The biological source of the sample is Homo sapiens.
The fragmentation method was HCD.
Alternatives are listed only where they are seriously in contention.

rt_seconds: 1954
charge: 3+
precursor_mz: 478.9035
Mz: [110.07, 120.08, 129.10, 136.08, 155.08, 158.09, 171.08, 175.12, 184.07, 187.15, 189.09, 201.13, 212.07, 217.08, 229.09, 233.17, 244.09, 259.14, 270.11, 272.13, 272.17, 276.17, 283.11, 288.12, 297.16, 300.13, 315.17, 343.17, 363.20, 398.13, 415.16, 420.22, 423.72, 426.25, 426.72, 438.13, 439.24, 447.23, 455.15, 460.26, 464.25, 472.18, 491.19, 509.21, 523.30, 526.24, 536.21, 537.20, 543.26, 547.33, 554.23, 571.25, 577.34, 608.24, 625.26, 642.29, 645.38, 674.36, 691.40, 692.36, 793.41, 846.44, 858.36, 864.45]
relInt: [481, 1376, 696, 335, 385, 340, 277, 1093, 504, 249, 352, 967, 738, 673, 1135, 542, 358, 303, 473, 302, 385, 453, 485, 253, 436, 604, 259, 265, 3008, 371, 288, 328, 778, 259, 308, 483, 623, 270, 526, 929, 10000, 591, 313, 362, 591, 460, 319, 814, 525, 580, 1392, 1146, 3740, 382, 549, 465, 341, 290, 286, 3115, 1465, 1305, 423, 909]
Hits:
1. NNADGVATDITSTR | 99%
Formula: C56H95N19O25; Calculated monoisotopic mass: 1433.6746 Da; Precursor mass error: +9.8 ppm; Explained intensity: 73%; Cleavages seen: 12 of 13; Source protein: Zinc finger CCCH-type antiviral protein 1 (ZC3HAV1, Q7Z2W4); Protein's organism: Homo sapiens; Order taken from the database: none
Annotated peaks: 464.25 [y4]; 577.34 [y5]; 692.36 [y6]; 363.20 [y3]; 793.41 [y7]; 554.23 [b6-NH3]; 846.44 [y8-H2O]; 571.25 [b6]; 229.09 [b2]; 175.12 [y1]; 864.45 [y8]; 423.72 [y8-H2O++]; 212.07 [b2-NH3]; 217.08 [int TD]; 300.13 [b3]; 472.18 [b5]; 625.26 [b7-NH3]; 455.15 [b5-NH3]; 543.26 [a6]; 283.11 [b3-NH3]; 270.11 [int ATD-H2O]; 642.29 [b7]; 276.17 [y2]; 858.36 [b9]; 398.13 [b4-NH3]; 244.09 [int ADG]; 189.09 [int TS]; 158.09 [y1-NH3]; 259.14 [y2-NH3]; 272.13 [int DGV]; 674.36 [y6-H2O]; 415.16 [b4]; 171.08 [int TS-H2O]; 343.17 [int ADGV]; 288.12 [int ATD]